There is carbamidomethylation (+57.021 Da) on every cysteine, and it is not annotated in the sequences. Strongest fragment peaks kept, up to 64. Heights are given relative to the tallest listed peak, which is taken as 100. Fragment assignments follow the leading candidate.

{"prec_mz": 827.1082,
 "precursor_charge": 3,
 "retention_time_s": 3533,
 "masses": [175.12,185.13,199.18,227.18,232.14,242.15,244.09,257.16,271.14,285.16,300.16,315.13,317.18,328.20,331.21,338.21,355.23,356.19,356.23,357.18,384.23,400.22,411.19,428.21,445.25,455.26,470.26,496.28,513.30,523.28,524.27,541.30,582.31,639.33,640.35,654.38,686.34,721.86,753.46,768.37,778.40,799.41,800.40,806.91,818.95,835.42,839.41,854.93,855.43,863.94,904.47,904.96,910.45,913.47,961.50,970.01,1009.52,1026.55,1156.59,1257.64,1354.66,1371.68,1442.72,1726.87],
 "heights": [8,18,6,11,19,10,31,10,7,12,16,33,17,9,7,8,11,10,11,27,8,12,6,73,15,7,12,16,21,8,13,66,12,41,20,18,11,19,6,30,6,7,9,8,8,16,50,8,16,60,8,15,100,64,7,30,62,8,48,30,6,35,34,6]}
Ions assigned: 175.12 y1 | 185.13 b2 | 199.18 int LI-28 | 227.18 int LI | 232.14 y2 | 242.15 int QL | 244.09 int DQ | 271.14 int NVG | 285.16 int GGGI | 300.16 b3 | 315.13 int ADQ | 331.21 y3 | 355.23 int QLI | 356.19 int GIAN | 357.18 int DQL | 400.22 a4 | 411.19 b4-17 | 428.21 b4 | 445.25 y4 | 470.26 int DQLI | 513.30 a5 | 523.28 b5-18 | 524.27 b5-17 | 541.30 b5 | 582.31 y5 | 639.33 y6 | 654.38 b6 | 686.34 y13^2+ | 721.86 y14^2+ | 753.46 b7 | 768.37 y7 | 778.40 y15^2+ | 806.91 y16^2+ | 835.42 y17^2+ | 839.41 y8 | 854.93 y18-18^2+ | 855.43 y18-17^2+ | 863.94 y18^2+ | 904.47 y19-18^2+ | 904.96 y19-17^2+ | 910.45 y9 | 913.47 y19^2+ | 961.50 y20-17^2+ | 970.01 y20^2+ | 1009.52 y10 | 1026.55 y21^2+ | 1156.59 y11 | 1257.64 y12 | 1354.66 y13-17 | 1371.68 y13 | 1442.72 y14 | 1726.87 y18
Possible peptides:
#1 IADQLIVGGGIANTFVAAEGHNVGR (confidence 99%)
Elemental formula: C108H175N33O34
Precursor mass error: +2.0 ppm
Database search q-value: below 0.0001
From protein: Phosphoglycerate kinase (pgk, Q7N7Z5)

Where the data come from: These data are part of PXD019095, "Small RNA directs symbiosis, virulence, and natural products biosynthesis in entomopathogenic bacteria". Sample organism: Photorhabdus laumondii. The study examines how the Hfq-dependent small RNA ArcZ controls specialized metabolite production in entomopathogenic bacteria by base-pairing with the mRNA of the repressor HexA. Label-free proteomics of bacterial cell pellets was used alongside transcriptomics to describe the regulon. The digest was prepared with trypsin. Measurements were performed with Q Exactive as the instrument.